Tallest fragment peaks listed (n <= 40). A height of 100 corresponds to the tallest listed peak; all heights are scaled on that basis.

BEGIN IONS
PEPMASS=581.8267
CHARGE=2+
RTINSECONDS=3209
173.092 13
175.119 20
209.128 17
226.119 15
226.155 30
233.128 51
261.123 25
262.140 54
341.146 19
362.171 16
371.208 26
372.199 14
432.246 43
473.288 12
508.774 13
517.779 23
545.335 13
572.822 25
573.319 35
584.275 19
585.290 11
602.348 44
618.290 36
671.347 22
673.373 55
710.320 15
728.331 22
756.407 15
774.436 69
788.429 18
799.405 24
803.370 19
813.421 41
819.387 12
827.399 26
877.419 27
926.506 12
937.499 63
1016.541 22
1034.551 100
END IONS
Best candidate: KPYTAGLGLDK
Match confidence: very high
PTMs: none | Mass error: -0.5 ppm | Backbone bonds with an ion: 9 of 10 | Source protein: Dihydrolipoyl dehydrogenase (lpdA, Q5LXD1) | Position in protein: 270-280 | Measured neutral mass: 1161.639 Da | Stretches of unproven order: T4-A5
Ions assigned: y10 = 1034.55; y8 = 774.44; y9 = 937.50; y2 = 262.14; internal-PY-CO = 233.13; y6 = 602.35; y4 = 432.25; p-NH3 2+ = 573.32; b2 = 226.16; b3-H2O = 371.21; internal-PY = 261.12; p-H2O 2+ = 572.82; y10 2+ = 517.78; b10 = 1016.54; b8 = 788.43; b2-NH3 = 209.13; internal-PYT = 362.17; y5 = 545.34; internal-TA = 173.09; b10 2+ = 508.77

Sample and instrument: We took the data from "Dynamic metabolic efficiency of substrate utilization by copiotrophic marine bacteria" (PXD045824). Species in the dataset: Alteromonas macleodii and Ruegeria pomeroyi DSS-3. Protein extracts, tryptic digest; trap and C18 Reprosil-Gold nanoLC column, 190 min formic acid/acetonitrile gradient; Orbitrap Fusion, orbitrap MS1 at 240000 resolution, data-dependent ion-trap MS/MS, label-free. The peptides result from digestion with trypsin. Tandem mass spectra were obtained on Orbitrap Fusion.